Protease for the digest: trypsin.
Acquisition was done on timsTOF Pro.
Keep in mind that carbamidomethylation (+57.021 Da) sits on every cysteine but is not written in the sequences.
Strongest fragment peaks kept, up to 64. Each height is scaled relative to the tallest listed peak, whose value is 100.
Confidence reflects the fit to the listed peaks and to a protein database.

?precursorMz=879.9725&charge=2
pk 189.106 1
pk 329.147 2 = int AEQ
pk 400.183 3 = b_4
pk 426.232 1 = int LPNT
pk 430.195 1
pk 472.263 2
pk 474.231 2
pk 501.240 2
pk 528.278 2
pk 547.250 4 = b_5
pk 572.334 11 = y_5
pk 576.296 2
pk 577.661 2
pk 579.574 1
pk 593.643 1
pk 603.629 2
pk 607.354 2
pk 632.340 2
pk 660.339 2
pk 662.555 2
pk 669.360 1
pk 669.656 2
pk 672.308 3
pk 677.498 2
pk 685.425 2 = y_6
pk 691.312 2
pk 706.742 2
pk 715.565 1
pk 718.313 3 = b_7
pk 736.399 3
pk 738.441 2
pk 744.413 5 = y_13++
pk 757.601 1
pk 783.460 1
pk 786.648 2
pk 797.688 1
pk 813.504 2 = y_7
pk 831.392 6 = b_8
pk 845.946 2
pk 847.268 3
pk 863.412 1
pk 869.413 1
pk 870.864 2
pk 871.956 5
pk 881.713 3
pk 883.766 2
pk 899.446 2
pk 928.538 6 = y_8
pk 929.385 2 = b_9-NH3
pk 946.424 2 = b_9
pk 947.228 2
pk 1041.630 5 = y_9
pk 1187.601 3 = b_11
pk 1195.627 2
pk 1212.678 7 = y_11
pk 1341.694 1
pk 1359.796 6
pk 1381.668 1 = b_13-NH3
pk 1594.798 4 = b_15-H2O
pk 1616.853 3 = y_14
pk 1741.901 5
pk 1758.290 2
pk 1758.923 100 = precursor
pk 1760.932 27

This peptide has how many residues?
Number of residues: 16.

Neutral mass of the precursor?
M = (m/z − 1.00728) × 2 = 1757.930 Da.

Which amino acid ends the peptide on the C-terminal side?
Lysine, i.e. K.

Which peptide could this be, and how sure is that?
AAEQFGNIDKLPNTLK
Estimated confidence: 0.99
Alternative assignments: -

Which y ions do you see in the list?
y5, y6, y7, y8, y9, y11, y13 and y14.

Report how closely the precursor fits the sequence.
Expected m/z 879.9729; deviation -0.4 ppm.

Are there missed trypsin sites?
1; cleavage was missed after K10.